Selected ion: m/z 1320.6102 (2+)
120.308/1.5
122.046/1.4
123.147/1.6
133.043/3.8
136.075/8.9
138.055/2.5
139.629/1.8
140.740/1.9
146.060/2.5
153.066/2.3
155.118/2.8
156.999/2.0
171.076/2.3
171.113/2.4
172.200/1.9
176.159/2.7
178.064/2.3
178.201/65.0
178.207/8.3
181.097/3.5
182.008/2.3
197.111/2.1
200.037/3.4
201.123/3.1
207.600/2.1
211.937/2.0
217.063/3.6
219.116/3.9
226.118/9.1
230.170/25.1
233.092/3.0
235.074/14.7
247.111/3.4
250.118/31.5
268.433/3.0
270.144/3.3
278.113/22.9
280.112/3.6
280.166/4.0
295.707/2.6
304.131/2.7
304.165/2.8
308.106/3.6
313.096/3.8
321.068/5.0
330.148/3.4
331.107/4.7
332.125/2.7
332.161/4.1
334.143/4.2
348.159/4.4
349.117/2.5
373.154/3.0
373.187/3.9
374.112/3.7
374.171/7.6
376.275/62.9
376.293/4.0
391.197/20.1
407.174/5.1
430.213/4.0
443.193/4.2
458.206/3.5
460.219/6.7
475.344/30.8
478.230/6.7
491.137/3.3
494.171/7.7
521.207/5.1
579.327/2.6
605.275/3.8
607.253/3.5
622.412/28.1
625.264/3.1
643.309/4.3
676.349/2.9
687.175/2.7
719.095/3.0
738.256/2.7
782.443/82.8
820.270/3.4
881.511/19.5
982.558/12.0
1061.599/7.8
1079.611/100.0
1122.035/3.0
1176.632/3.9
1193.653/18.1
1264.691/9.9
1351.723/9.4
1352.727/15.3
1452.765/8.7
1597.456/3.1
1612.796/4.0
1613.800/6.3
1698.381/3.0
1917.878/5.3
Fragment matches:
m/z 376.275: y(1) +K[TMT6plex]
m/z 475.344: y(2) +V
m/z 622.412: y(3) +F
m/z 782.443: y(4) +C[Carbamidomethyl]
m/z 881.511: y(5) +V
m/z 982.558: y(6) +T
m/z 1079.611: y(7) +P
m/z 1193.653: y(8) +N
m/z 1264.691: y(9) +A
m/z 1351.723: y(10) +S
m/z 1452.765: y(11) +T
m/z 1612.796: y(12) +C[Carbamidomethyl]
m/z 278.113: b(2) +NY
m/z 391.197: b(3) +L
m/z 478.230: b(4) +S
m/z 625.264: b(5) +M[Oxidation]
m/z 1061.599: y(7)-H2O
m/z 1176.632: y(8)-NH3
m/z 373.187: b(3)-H2O
m/z 374.171: b(3)-NH3
m/z 460.219: b(4)-H2O
m/z 607.253: b(5)-H2O
m/z 250.118: a(2)
m/z 201.123: int LS
m/z 217.063: int SM[Oxidation]-H2O
m/z 219.116: int M[Oxidation]V-CO
m/z 235.074: int SM[Oxidation]
m/z 247.111: int M[Oxidation]V
m/z 280.112: int C[Carbamidomethyl]F-CO
m/z 304.131: int M[Oxidation]VG
m/z 308.106: int C[Carbamidomethyl]F
m/z 321.068: int C[Carbamidomethyl]C[Carbamidomethyl]
m/z 330.148: int LSM[Oxidation]-H2O
m/z 331.107: int C[Carbamidomethyl]TS-H2O
m/z 334.143: int SM[Oxidation]V
m/z 348.159: int LSM[Oxidation]
m/z 349.117: int C[Carbamidomethyl]TS
m/z 407.174: int VC[Carbamidomethyl]F
m/z 458.206: int PTVC[Carbamidomethyl]
m/z 605.275: int PTVC[Carbamidomethyl]F
m/z 133.043: imm C(cam)
m/z 136.075: imm Y
m/z 230.170: tag ion
m/z 1352.727: y(10) isotope
m/z 1613.800: y(12) isotope
Putative peptide: NYLSM[Oxidation]VGSC[Carbamidomethyl]C[Carbamidomethyl]TSANPTVC[Carbamidomethyl]FVK[TMT6plex] - very high, 99%
Modifications: oxidation on M5, carbamidomethylation on C9, carbamidomethylation on C10, carbamidomethylation on C18 and a TMT 6/10/11-plex tag on K21
Formula: C108[13C]4H179N28[15N]O36S4
Monoisotopic mass: 2639.2055 Da
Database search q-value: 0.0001
Protein: Vitamin D-binding protein (Gc, P21614)
Position in protein: 181-201
Organism: Mus musculus
Order taken from the database: N1-Y2, V6-C9

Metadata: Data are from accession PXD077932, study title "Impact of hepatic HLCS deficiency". Sample source (organism): Mus musculus. Experimental condition: run type: fraction series; material: liver; genotype: Hlcs floxed; time: 24 h fasted; tmt mix: eGFP-injected control and iCre-injected Hlcs liver knockout; fraction: 2. Cleavage enzyme: trypsin. Spectra were acquired by HCD fragmentation; the instrument was Orbitrap Fusion Lumos.